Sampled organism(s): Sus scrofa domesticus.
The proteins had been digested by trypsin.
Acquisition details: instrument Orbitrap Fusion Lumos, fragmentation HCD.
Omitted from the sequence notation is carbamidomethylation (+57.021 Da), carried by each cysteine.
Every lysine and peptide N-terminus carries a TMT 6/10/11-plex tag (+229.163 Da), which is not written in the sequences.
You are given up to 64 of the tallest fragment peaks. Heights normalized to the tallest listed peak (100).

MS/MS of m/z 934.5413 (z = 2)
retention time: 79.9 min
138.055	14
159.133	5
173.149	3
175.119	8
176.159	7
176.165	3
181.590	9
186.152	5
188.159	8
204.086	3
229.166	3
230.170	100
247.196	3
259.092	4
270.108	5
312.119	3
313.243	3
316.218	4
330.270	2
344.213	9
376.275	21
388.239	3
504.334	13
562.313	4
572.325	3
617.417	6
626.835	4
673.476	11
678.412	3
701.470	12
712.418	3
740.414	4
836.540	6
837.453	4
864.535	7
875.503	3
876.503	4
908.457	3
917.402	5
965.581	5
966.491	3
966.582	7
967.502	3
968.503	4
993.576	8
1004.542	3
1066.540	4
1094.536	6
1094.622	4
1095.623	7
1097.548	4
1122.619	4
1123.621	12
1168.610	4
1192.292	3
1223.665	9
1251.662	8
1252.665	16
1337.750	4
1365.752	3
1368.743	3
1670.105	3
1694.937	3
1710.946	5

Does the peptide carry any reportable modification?
No.

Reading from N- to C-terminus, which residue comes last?
K = lysine.

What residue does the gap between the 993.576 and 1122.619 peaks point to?
The two peaks differ by 129.043; this matches glutamate (E), residue mass 129.043.

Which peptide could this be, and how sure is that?
NKYEEEIQK
Confidence: confident, 99%

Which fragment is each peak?
376.28 is y_1; 504.33 is y_2; 617.42 is y_3; 875.50 is y_5; 1004.54 is y_6; 344.21 is b_1; 701.47 is b_2; 864.54 is b_3; 993.58 is b_4; 1122.62 is b_5; 1251.66 is b_6; 316.22 is a_1; 673.48 is a_2; 836.54 is a_3; 965.58 is a_4; 1094.62 is a_5; 1223.67 is a_6; 230.17 is cleaved tag

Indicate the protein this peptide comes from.
Keratin, type II cytoskeletal 8 (KRT4, A0A8D0U081), residues 163 to 171; number of other genes with the same peptide: 10.

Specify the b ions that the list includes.
b1, b2, b3, b4, b5 and b6.

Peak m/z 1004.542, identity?
m/z 1004.542: y_6, the last 6 residues (EEEIQK), charge 1+.